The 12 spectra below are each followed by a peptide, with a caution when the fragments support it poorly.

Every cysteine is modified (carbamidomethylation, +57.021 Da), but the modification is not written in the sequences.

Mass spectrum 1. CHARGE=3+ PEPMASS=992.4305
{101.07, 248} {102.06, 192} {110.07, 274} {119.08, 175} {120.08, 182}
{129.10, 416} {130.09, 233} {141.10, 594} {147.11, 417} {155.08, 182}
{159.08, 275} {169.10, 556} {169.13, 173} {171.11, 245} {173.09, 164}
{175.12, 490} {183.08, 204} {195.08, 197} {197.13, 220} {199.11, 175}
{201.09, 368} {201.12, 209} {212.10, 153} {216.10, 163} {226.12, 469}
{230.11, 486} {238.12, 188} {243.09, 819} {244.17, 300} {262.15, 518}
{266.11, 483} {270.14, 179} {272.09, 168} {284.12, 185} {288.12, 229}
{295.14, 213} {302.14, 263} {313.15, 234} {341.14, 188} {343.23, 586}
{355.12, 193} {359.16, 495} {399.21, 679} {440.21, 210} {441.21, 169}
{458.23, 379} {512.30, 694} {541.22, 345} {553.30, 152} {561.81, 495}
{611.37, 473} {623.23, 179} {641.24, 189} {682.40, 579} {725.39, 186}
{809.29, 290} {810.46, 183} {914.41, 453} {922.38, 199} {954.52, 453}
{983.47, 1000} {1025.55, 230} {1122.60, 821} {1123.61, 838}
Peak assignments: {"y1": 147.11, "y3": 343.23, "y9^2": 541.22, "b2": 159.08, "b3": 288.12, "b4": 359.16, "b5": 458.23, "y1-H2O": 129.10, "y1-NH3": 130.09, "y9-H3PO4": 983.47, "b4-H2O": 341.14, "b5-H2O": 440.21, "b6-H2O": 553.30, "b8-H3PO4": 725.39, "b12-H3PO4": 1123.61, "E immonium": 102.06}
Best candidate: SAEAVIT[Phospho]AIPTSDEEGEIPSDT[Phospho]EEPVK isolated at M+1 - speculative; alternatively SAEAVITAIPTS[Phospho]DEEGEIPSDT[Phospho]EEPVK isolated at M+1 - speculative; alternatively SAEAVITAIPT[Phospho]SDEEGEIPSDT[Phospho]EEPVK isolated at M+1 - speculative; alternatively SAEAVIT[Phospho]AIPTSDEEGEIPS[Phospho]DTEEPVK isolated at M+1 - speculative
The doubt is over which residue is modified.

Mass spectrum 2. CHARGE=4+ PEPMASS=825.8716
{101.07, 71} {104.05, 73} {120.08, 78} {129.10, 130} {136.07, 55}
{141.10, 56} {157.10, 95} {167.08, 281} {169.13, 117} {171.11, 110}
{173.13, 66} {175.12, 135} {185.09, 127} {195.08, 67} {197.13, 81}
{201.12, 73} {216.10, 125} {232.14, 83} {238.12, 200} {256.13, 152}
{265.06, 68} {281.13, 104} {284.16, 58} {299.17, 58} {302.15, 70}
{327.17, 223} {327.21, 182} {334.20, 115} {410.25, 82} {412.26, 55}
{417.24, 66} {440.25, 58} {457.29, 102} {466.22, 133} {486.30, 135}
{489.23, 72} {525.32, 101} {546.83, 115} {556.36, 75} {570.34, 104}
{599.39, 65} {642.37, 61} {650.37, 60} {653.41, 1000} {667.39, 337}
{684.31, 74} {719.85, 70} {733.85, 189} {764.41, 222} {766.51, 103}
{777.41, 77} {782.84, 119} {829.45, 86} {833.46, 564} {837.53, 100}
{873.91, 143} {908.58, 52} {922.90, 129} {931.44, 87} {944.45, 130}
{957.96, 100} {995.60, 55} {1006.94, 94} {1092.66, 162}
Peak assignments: {"y4": 457.29, "y5": 556.36, "y6": 653.41, "y6^2": 327.21, "y7": 766.51, "y8": 837.53, "y9": 908.58, "y10": 995.60, "y11": 1092.66, "y11^2": 546.83, "b4": 489.23, "y1-H2O": 129.10, "y18-NH3^2": 944.45, "b14-H3PO4^2": 782.84, "internal APS-H2O": 238.12, "internal APS": 256.13, "internal APSA": 327.17, "internal PVGR": 410.25, "internal PSAAL": 440.25, "M immonium": 104.05}
Best candidate: NSMRPATES[Phospho]REGS[Phospho]VPNS[Phospho]PAPSAALPVGRPK - speculative; alternatively NSMRPAT[Phospho]ESREGS[Phospho]VPNS[Phospho]PAPSAALPVGRPK - speculative; alternatively NSMRPAT[Phospho]ES[Phospho]REGSVPNS[Phospho]PAPSAALPVGRPK - speculative
The doubt is over which residue is modified.

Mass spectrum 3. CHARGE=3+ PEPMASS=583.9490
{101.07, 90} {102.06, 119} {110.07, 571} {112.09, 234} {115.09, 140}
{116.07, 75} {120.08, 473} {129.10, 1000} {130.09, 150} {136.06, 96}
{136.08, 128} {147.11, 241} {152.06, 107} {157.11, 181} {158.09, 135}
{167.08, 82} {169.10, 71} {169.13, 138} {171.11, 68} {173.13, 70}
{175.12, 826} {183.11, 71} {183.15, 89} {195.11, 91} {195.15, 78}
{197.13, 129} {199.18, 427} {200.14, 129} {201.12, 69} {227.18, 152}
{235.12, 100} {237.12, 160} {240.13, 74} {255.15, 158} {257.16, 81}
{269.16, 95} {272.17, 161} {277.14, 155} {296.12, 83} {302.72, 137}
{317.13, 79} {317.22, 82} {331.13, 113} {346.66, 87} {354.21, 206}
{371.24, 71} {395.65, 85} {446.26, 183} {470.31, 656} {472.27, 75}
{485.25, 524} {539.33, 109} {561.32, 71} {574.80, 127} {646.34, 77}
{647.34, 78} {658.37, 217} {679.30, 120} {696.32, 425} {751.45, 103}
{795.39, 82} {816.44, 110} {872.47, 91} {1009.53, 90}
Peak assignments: none
Best candidate: unidentified

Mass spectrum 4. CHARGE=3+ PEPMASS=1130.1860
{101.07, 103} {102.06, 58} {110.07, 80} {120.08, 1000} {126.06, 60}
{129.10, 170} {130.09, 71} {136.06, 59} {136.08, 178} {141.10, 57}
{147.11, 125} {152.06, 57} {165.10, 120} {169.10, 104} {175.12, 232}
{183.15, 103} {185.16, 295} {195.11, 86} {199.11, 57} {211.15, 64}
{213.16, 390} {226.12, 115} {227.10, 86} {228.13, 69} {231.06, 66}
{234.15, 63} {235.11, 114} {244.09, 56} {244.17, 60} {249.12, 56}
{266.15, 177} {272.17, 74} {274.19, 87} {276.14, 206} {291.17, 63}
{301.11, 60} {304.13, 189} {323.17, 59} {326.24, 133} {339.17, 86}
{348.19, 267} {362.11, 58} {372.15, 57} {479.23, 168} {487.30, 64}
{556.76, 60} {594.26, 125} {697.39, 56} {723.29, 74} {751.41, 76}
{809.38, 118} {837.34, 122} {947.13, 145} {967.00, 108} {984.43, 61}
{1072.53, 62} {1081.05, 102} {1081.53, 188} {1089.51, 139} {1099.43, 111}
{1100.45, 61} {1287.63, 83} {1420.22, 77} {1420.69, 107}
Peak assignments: {"y1": 175.12, "y2": 274.19, "y6": 809.38, "b18^2": 967.00, "y18-H3PO4^2": 1089.51, "y22-H3PO4^2": 1287.63, "b3-H2O": 304.13, "internal PPA": 266.15, "internal QPP": 323.17, "Q immonium": 101.07, "E immonium": 102.06, "F immonium": 120.08, "Y immonium": 136.08}
Best candidate: SSFQPPAPISVPQPQRQSYAS[Phospho]EDYENEVR isolated at M+2 - tentative

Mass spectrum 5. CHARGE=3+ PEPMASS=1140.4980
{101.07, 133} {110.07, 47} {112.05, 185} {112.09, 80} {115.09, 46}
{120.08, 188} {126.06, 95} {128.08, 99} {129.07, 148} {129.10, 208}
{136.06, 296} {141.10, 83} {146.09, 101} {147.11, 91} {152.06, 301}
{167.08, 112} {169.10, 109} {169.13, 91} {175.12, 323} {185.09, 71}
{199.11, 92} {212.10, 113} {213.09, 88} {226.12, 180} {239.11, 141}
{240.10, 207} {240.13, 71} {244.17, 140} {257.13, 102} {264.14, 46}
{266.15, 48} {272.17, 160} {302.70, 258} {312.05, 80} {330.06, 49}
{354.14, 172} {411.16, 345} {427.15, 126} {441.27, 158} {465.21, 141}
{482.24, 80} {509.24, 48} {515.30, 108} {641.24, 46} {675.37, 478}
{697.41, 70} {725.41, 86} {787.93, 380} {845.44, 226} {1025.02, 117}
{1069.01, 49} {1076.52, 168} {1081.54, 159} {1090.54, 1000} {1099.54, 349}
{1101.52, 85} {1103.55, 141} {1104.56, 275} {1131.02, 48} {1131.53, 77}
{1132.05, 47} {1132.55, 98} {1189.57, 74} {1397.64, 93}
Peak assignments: {"y1": 175.12, "y5": 515.30, "y8^2": 441.27, "y12^2": 675.37, "y20^2": 1131.53, "b2": 257.13, "y15-H3PO4^2": 787.93, "y16-H3PO4^2": 845.44, "y19-H3PO4^2": 1025.02, "y21-H3PO4^2": 1132.05, "y22-H3PO4^2": 1189.57, "y26-H3PO4^2": 1397.64, "b2-H2O": 239.11, "b2-NH3": 240.10, "b3-NH3": 354.14, "b4-NH3": 411.16, "b5-H2O": 509.24, "a1": 101.07, "R-NH3 immonium": 112.09, "y21-H3PO4^2 13C": 1132.55}
Best candidate: QQNGVGDEDDVDMLDDGS[Phospho]VPNQEPLRPVSGR isolated at M+1 - good
Elemental formula: C135H217N42O58PS
Matched intensity: 35%
Order not shown by the fragments: N3-V11, D12-V19, P20-E23, P24-R26, P27-G30

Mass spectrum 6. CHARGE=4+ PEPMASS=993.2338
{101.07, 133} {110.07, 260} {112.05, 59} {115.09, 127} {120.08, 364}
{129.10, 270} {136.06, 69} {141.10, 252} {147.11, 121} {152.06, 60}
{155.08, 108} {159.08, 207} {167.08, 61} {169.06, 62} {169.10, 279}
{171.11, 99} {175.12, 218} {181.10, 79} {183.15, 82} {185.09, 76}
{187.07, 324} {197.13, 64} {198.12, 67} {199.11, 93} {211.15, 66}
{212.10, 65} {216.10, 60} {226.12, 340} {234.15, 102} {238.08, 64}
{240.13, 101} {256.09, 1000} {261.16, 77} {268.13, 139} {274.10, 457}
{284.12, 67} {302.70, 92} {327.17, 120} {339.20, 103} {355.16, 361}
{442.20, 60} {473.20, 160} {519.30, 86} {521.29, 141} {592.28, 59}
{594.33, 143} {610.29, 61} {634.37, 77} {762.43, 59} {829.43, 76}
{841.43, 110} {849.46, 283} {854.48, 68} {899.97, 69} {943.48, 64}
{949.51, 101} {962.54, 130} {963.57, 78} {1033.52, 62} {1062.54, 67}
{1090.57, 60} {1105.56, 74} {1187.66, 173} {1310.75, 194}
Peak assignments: {"y1": 147.11, "y2": 261.16, "y12": 1310.75, "b2": 187.07, "b3": 274.10, "y1-H2O": 129.10, "b2-H2O": 169.06, "b3-H2O": 256.09, "b4-H2O": 355.16, "a2": 159.08, "Q immonium": 101.07, "H immonium": 110.07}
Best candidate: DASVPAPTSSS[Phospho]PAPVHGNTQNAQHAGVPSILRPGSIENK isolated at M+1 - speculative; alternatively DASVPAPTSS[Phospho]SPAPVHGNTQNAQHAGVPSILRPGSIENK isolated at M+1 - speculative; alternatively DASVPAPTS[Phospho]SSPAPVHGNTQNAQHAGVPSILRPGSIENK isolated at M+1 - speculative
The doubt is over which residue is modified.

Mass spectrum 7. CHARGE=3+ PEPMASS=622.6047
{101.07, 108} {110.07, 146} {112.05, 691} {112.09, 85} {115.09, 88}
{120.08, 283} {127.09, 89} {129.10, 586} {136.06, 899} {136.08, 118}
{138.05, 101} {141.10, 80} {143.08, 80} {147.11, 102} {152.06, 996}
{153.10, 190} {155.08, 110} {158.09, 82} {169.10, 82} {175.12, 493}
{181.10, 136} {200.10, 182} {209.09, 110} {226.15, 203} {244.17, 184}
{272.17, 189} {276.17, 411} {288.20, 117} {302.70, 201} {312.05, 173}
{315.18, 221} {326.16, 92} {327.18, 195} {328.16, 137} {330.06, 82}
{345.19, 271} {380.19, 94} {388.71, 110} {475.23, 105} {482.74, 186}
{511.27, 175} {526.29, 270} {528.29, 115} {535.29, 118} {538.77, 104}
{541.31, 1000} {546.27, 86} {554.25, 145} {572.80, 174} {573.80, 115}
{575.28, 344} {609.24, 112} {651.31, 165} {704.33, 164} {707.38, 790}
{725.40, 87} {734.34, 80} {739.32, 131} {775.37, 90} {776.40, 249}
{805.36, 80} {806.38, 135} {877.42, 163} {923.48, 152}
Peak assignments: {"y1": 175.12, "y4": 475.23, "y5": 546.27, "y7": 704.33, "y8": 775.37, "b3": 315.18, "b3^2": 158.09, "b7": 739.32, "b4-NH3^2": 200.10, "R-NH3 immonium": 112.09}
Best candidate: RASTAT[Phospho]ALS[Phospho]AAGTAGNER isolated at M+1 - speculative; alternatively RAS[Phospho]TATALS[Phospho]AAGTAGNER isolated at M+1 - speculative; alternatively RAST[Phospho]ATALS[Phospho]AAGTAGNER isolated at M+1 - speculative
The doubt is over which residue is modified.

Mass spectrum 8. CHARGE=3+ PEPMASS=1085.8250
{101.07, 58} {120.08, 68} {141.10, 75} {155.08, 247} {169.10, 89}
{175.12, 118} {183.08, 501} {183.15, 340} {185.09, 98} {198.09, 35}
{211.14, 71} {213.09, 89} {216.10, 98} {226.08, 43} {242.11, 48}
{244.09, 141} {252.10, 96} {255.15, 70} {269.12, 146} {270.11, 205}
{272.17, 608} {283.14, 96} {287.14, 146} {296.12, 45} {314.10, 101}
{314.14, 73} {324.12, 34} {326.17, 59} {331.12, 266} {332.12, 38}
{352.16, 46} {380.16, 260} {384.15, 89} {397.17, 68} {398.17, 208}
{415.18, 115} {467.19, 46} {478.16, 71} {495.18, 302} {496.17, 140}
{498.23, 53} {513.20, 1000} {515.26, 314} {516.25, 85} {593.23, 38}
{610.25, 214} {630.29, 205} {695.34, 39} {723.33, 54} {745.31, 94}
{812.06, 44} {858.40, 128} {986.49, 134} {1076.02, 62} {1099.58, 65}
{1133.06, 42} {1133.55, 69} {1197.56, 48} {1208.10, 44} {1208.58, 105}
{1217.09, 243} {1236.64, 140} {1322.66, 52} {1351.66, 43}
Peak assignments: {"y1": 175.12, "y2": 272.17, "b5": 515.26, "y2-NH3": 255.15, "b5-NH3": 498.23, "Q immonium": 101.07}
Best candidate: GDSVRSGHDRGLGVNT[Phospho]QENVHPQM[Oxidation]ADQPR isolated at M+2 - speculative; alternatively GDS[Phospho]VRSGHDRGLGVNTQENVHPQM[Oxidation]ADQPR isolated at M+2 - speculative; alternatively GDSVRS[Phospho]GHDRGLGVNTQENVHPQM[Oxidation]ADQPR isolated at M+2 - speculative
The doubt is over which residue is modified.

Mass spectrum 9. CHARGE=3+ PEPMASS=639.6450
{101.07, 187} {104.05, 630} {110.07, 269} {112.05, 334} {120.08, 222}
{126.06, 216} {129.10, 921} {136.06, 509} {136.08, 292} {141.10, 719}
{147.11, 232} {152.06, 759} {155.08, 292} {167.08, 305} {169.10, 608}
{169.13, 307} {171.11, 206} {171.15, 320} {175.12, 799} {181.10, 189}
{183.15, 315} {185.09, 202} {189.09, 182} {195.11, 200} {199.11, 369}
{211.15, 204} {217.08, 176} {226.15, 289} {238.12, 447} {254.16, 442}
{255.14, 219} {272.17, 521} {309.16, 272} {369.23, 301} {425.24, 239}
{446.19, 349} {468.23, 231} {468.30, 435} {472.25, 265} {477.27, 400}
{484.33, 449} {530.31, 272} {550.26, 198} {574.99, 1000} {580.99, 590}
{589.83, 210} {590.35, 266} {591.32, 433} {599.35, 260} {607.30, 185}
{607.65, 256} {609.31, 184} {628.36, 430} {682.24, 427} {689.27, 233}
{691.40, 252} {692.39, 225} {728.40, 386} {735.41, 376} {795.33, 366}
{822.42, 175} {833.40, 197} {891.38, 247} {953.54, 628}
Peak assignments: {"y1": 175.12, "y2": 272.17, "y4": 484.33, "y5": 599.35, "y6": 728.40, "y8": 953.54, "y8^2": 477.27, "b2": 169.10, "y2-H2O": 254.16, "y2-NH3": 255.14, "b4-H3PO4": 309.16, "b17-H3PO4^2": 822.42, "a2": 141.10, "internal DVLP": 425.24}
Best candidate: APAS[Phospho]PSAETAPKEDVLPR isolated at M+1 - good
Elemental formula: C79H131N22O31P
Matched intensity: 27%
Order not shown by the fragments: A1-P2, A3-A10, P11-K12, V15-L16

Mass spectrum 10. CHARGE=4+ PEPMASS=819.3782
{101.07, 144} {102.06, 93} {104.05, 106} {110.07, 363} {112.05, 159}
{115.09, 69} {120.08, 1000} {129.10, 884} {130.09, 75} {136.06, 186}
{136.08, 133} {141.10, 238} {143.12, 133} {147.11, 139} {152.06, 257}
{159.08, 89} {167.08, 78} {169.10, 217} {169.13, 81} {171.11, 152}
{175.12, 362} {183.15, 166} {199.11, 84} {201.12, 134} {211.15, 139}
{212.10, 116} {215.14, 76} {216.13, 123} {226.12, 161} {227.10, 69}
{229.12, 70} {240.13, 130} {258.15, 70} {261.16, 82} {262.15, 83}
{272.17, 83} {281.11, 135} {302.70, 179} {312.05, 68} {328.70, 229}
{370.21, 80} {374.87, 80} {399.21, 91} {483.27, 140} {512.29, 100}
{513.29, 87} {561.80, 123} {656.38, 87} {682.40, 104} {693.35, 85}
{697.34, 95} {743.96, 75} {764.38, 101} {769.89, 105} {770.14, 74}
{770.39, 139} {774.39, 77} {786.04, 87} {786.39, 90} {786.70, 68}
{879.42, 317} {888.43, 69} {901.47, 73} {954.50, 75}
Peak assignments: {"y1": 175.12, "y5": 656.38, "y5^2": 328.70, "y6-H3PO4^2": 370.21, "y8-H3PO4^2": 483.27, "y16-H3PO4^2": 879.42, "b3-H3PO4": 226.12, "a2": 129.10, "E immonium": 102.06, "H immonium": 110.07}
Best candidate: GVS[Phospho]PRPIEGTGASKPSGHNNGEPET[Phospho]PVERR isolated at M+2 - tentative

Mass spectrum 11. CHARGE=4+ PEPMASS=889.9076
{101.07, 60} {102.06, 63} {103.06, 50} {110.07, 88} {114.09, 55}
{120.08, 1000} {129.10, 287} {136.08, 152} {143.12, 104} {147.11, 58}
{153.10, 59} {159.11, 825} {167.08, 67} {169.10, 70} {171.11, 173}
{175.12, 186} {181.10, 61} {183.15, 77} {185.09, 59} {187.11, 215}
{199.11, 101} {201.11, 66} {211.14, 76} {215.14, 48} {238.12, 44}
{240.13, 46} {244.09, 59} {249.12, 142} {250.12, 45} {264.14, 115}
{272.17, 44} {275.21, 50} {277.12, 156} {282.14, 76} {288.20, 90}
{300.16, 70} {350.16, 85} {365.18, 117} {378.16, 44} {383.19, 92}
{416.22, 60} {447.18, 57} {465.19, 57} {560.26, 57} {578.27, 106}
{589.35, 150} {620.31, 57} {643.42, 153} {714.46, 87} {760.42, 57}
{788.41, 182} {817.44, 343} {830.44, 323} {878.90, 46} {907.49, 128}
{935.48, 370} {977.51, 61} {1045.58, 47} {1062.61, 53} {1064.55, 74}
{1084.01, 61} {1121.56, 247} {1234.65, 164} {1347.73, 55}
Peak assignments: {"y1": 147.11, "y2": 275.21, "y6": 643.42, "y6^3": 215.14, "y7": 714.46, "y10": 1062.61, "y12": 1234.65, "y13": 1347.73, "b2": 187.11, "y1-H2O": 129.10, "y10-NH3": 1045.58, "b2-H2O": 169.10, "a2": 159.11, "Q immonium": 101.07, "E immonium": 102.06, "F immonium": 120.08, "Y immonium": 136.08}
Best candidate: SVFEES[Phospho]PPGGRSDYDDEFLLGDGYQAPTGLKK isolated at M+2 - fair; alternatively SVFEESPPGGRSDY[Phospho]DDEFLLGDGYQAPTGLKK isolated at M+2 - speculative; alternatively SVFEESPPGGRS[Phospho]DYDDEFLLGDGYQAPTGLKK isolated at M+2 - speculative
The doubt is over which residue is modified.

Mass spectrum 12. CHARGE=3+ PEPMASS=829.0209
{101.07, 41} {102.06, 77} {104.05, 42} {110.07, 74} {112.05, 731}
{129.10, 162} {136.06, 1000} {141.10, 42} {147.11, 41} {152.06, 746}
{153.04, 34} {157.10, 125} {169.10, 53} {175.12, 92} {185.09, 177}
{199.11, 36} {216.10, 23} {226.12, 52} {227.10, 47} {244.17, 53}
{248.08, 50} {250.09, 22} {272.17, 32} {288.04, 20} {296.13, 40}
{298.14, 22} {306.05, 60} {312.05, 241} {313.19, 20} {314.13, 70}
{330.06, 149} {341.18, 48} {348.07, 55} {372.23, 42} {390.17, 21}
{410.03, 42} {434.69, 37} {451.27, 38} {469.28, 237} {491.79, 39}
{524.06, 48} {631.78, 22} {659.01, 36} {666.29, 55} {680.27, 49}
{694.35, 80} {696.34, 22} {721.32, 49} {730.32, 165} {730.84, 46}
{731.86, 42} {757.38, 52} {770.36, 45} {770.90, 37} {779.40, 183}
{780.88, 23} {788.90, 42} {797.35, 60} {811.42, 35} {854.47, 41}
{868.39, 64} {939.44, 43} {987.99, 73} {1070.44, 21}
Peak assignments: {"y1": 147.11, "y2": 244.17, "y9": 1070.44, "b7": 797.35, "b8": 868.39, "b8^2": 434.69, "y1-H2O": 129.10, "y3-H3PO4": 313.19, "y3-H3PO4^2": 157.10, "y7-H3PO4": 757.38, "b6-H2O": 680.27, "b7-H2O^2": 390.17, "Q immonium": 101.07, "E immonium": 102.06, "M immonium": 104.05, "H immonium": 110.07}
Best candidate: HDSQETVAATDMQSQSQTQS[Phospho]PK isolated at M+1 - fair

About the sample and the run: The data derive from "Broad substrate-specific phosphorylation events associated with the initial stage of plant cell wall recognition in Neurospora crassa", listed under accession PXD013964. Species: Neurospora crassa. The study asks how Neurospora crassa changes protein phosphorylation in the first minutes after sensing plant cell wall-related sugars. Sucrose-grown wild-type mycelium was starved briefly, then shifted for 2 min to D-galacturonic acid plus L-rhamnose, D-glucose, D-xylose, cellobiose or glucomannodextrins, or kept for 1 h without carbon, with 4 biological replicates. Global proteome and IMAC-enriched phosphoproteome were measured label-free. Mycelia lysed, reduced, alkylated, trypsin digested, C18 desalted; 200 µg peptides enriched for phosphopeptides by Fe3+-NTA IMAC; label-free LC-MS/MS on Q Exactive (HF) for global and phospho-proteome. Peptides were generated by digestion with trypsin.